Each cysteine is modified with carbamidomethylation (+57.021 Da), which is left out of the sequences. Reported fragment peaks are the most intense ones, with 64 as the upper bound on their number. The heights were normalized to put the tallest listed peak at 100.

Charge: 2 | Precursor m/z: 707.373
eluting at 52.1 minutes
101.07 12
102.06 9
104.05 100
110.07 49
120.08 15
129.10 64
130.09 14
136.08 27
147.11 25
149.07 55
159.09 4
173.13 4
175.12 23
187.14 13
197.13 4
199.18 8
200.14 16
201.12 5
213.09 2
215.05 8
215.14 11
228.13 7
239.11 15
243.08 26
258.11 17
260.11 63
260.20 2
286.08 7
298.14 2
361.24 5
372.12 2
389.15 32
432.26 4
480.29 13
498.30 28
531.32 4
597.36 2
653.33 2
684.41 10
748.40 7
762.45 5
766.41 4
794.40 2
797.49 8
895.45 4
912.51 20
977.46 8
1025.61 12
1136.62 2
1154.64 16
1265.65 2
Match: MQEIDLSVHTIK (0.99)
Modifications: none
Chemical formula: C61H104N16O20S
Theoretical neutral mass: 1412.7334 Da
Matched intensity: 71%
Backbone bonds with an ion: 9 of 11
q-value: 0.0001
Measured neutral mass: 1412.731 Da
Stretches of unproven order: M1-Q2, S7-V8
Explained peaks: imm(Q) (101.07), imm(E) (102.06), imm(M) (104.05), imm(H) (110.07), y1-18 (129.10), y1-17 (130.09), y1 (147.11), LS-28 internal (173.13), TI-28 internal (187.14), TI-18 internal (197.13), LS internal (201.12), TI internal (215.14), HT internal (239.11), b2-17 (243.08), QE internal (258.11), b2 (260.11), y2 (260.20), y3 (361.24), b3-17 (372.12), b3 (389.15), y4-18 (480.29), y4 (498.30), y6 (684.41), y7 (797.49), y8 (912.51), y10-18 (1136.62), y10 (1154.64)

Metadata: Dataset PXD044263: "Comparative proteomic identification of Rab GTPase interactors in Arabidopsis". In terms of species, the sample is from Arabidopsis thaliana. Experimental condition: strain: Col-0; material: roots; treatment: naphthyl acetic acid; dose: 5 µM; time: 3 days after treatment (17 days growth); medium: 0.3x Murashige and Skoog, 1% sucrose, liquid; extract: anti-GFP co-immunoprecipitation of crosslinked microsomes. The proteins had been digested by trypsin. The data come from Q Exactive.